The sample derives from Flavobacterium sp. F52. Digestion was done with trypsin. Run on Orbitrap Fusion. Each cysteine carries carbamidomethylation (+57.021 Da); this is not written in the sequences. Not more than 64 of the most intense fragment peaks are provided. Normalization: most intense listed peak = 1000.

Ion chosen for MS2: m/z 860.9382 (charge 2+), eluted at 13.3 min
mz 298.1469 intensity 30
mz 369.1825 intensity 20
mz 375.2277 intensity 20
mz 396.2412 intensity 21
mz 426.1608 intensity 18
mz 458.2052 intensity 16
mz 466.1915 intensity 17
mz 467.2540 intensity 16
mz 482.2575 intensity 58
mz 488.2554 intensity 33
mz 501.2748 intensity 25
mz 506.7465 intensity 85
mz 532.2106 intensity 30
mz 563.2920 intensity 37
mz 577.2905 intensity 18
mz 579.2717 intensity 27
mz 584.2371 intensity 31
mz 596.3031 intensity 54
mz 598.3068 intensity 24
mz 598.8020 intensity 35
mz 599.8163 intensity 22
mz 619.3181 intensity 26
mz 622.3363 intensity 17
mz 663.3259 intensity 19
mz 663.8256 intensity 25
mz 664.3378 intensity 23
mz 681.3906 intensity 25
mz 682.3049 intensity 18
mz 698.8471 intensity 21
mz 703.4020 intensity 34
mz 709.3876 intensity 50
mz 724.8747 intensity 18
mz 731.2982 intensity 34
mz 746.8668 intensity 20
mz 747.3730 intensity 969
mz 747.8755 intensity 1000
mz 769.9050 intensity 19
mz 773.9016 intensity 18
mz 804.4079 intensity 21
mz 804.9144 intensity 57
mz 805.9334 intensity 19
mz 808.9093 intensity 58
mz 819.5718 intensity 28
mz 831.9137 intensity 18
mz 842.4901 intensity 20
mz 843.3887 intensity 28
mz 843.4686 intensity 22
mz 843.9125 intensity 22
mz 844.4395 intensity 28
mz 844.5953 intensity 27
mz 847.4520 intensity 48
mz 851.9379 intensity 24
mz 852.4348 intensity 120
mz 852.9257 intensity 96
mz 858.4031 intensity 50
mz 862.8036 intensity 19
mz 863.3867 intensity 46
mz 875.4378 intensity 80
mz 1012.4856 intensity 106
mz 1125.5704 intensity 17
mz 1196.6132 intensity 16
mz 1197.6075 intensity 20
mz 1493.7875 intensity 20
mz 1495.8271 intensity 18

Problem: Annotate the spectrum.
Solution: y(4) = 488.2554; y(8) = 875.4378; y(9) +H = 1012.4856; y(9)^2 = 506.7465; y(10) +I = 1125.5704; y(10)^2 = 563.2920; y(11) +A = 1196.6132; y(11)^2 = 598.8020; y(12)^2 +E = 663.3259; y(13)^2 +A = 698.8471; y(14)^2 +P = 747.3730; b(6) = 596.3031; b(7) +I = 709.3876; y(8)-17 = 858.4031; b(6)-17 = 579.2717; a(7) = 681.3906; p-18^2 = 851.9379; p-17^2 = 852.4348; PAEAI internal = 482.2575; PAEAIH internal = 619.3181; y(12)^2 isotope = 663.8256; y(14)^2 isotope = 747.8755; y(11) isotope = 1197.6075

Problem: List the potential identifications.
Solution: {"NIPAEAIHGDKSQNAR": "firm, 99%"}